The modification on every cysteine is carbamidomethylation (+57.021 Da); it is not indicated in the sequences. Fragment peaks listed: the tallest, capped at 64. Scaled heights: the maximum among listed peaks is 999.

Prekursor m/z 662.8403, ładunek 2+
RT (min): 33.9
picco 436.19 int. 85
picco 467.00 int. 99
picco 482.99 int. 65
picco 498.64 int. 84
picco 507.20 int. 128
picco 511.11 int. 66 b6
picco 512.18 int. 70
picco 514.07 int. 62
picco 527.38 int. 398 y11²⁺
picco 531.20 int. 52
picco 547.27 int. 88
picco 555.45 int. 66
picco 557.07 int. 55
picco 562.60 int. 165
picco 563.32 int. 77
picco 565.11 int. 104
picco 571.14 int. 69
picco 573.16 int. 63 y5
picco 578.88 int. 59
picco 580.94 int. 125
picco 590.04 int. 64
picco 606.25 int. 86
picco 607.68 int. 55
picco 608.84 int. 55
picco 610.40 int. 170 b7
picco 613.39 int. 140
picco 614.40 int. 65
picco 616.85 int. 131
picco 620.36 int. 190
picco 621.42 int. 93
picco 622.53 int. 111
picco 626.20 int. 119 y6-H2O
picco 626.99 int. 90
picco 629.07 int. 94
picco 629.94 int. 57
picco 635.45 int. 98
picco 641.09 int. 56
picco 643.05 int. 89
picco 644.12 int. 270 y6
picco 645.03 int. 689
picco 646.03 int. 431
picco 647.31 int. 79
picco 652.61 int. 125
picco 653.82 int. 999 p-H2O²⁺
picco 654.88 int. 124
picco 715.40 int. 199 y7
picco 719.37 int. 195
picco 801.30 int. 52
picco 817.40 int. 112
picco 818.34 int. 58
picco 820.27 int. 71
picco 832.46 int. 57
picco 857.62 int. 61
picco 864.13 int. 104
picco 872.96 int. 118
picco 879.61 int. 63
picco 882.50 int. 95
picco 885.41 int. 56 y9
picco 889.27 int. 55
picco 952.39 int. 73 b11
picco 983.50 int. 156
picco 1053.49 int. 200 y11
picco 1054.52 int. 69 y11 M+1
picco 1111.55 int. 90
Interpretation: AEAPAAVAAAEEPK [near certain, 99%]
Elemental formula: C57H93N15O21
Error: -0.8 ppm
Share of listed intensity explained: 32%
Order not shown by the fragments: A1-A3, P4-A5, A10-E11, E12-K14

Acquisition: Digestion of the proteins employed trypsin. Fragmentation = CID. Expect fragment mass errors of up to 0.5 m/z.